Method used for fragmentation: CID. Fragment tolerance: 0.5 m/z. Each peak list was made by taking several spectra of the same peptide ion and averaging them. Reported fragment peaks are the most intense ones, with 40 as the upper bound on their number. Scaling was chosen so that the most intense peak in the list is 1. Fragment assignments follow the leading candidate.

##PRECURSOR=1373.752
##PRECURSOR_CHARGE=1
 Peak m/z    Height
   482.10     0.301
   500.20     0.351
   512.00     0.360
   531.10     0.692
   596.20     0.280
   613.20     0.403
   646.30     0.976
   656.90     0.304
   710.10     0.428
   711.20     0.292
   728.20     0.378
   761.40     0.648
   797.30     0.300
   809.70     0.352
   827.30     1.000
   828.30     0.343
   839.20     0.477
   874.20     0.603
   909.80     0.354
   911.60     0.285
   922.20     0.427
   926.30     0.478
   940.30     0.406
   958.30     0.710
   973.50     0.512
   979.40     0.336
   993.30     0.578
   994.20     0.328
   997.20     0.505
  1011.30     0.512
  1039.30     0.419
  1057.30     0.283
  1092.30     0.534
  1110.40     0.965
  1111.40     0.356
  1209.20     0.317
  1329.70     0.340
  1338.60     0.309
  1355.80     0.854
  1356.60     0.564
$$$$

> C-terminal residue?
K, that is, lysine.

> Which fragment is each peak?
y5: 531.10
y6: 646.30
y7: 761.40
y8: 874.20
y9: 973.50
b5: 500.20
b6: 613.20
b7: 728.20
b9: 958.30
b10: 1057.30
b5-H2O: 482.10
b6-NH3: 596.20
b7-H2O: 710.10
b9-H2O: 940.30
b10-H2O: 1039.30
b11-H2O: 1110.40
b11-H2O 13C: 1111.40

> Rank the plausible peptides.
1) VTTVVIDDDVAVK 0.99

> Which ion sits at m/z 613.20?
m/z 613.20 corresponds to b6, i.e. the first 6 residues (VTTVVI), charge 1+.

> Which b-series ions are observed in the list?
b5, b6, b7, b9 and b10.

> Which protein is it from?
PEP-dependent dihydroxyacetone kinase, dihydroxyacetone-binding subunit DhaK (dhaK, P76015), residues 127 to 139.